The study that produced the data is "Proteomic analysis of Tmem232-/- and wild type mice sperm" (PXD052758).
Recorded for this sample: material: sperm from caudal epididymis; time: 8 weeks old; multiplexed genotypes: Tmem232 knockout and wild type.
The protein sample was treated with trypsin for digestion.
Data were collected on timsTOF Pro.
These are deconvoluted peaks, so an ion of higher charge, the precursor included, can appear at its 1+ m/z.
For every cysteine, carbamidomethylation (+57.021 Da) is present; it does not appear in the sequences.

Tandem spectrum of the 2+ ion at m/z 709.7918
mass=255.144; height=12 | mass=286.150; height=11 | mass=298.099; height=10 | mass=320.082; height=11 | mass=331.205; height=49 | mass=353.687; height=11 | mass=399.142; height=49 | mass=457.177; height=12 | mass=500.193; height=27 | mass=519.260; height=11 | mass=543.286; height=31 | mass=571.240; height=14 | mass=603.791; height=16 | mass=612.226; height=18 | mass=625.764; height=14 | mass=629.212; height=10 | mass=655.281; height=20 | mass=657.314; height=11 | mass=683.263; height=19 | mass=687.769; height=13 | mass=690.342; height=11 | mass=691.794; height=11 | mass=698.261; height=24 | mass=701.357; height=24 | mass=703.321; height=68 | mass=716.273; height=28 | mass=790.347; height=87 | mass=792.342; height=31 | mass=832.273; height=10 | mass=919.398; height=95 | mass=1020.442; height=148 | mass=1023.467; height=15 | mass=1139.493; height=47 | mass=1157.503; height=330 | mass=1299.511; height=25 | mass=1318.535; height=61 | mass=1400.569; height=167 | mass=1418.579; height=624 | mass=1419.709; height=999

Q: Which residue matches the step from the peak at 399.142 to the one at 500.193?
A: The spacing of 101.051 matches threonine (T), whose residue mass is 101.048.

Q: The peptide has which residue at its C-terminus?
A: Arginine (R).

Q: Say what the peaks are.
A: 331.21 y3, 399.14 b3, 500.19 b4, 543.29 y5, 698.26 b6-H2O, 703.32 y6, 716.27 b6, 790.35 y7, 919.40 y8, 1020.44 y9, 1139.49 y10-H2O, 1157.50 y10, 1299.51 y11-H2O, 1418.58 precursor

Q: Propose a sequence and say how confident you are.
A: TCHTESCPDGVR
Estimated confidence: 99%

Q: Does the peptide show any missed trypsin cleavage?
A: No, none.